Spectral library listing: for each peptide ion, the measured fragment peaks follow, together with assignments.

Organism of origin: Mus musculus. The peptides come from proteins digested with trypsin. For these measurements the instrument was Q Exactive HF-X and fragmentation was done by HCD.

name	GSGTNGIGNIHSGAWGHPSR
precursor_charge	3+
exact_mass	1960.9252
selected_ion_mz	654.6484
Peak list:
863.407;100
1193.524;48
862.405;46
171.113;44
688.333;43 y13 2+
619.304;38
1049.470;35
954.454;31 y9
773.386;30 y15 2+
359.202;30 y3
490.265;27
147.113;26
806.385;26
258.144;25
145.061;25 b2
1136.505;24
992.449;23
248.161;21
175.119;19 y1
546.251;19
559.750;19
136.076;18
187.071;18
1091.514;18 y10
830.411;18 y16 2+
376.219;17
348.119;13
553.285;13 y5
331.121;12
932.439;12
588.261;12
232.140;12
366.129;12
274.103;11
764.373;11 y15-H2O 2+
360.231;11
739.362;11 y6
744.874;11 y14 2+
746.357;11
1033.481;10
546.762;10
256.092;9
904.439;9
240.134;9
1048.472;9
426.198;9
460.251;8
569.255;8
1175.510;8
416.216;8
440.224;7
1161.545;7
1375.634;3
Match confidence: 99%

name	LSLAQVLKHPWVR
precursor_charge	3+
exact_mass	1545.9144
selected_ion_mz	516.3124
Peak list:
120.081;100
173.129;66 a2
129.102;63
175.087;40
201.124;34 b2
136.076;34
678.392;32 b12-NH3 2+
147.113;29
557.320;28 y4
694.379;26 y5
717.423;24 y12 2+
215.139;24
306.160;20
742.421;19
617.363;18 y10 2+
673.903;17 y11 2+
489.610;17
733.908;15
614.324;15
935.556;13 y7
822.475;12 y6
726.407;11
313.178;11
200.103;11
260.197;11
506.307;10
299.173;10 int. AQV
811.440;9
334.153;9
573.337;8 y9-NH3 2+
814.438;8
385.718;8
489.282;7
279.164;7 y4 2+
347.228;7
510.292;7
316.129;6
926.483;6
1034.624;5 y8
412.255;5 int. LAQV
442.256;4 y3-H2O
859.512;3
863.978;3
1039.559;3
927.502;3
955.498;2
1162.672;1
1012.605;1
1113.611;1
Match confidence: 99%

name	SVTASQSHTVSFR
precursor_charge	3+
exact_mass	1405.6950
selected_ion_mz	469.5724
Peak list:
159.113;100 a2
173.128;93
120.081;77 immonium F
129.102;58
246.156;45
467.240;40
416.717;35
175.119;26 y1
147.113;25
217.082;23
245.076;16
574.275;15 b6
201.123;13
631.315;13
221.128;13
524.765;12 y9 2+
688.327;11
833.427;11 y7
587.279;10
751.370;10
609.332;10 y5
610.803;10 y11 2+
716.863;10
524.245;9
746.391;8 y6
586.816;8
651.342;8 y12-H2O 2+
616.820;7
360.174;6
834.416;6
367.183;5
1048.509;5 y9
781.384;5
759.373;5
373.701;4 y6 2+
1026.520;4
838.889;4
949.444;4
392.212;4
315.167;3
1049.529;3
916.453;3
1062.527;2
1313.746;2
Match confidence: 99%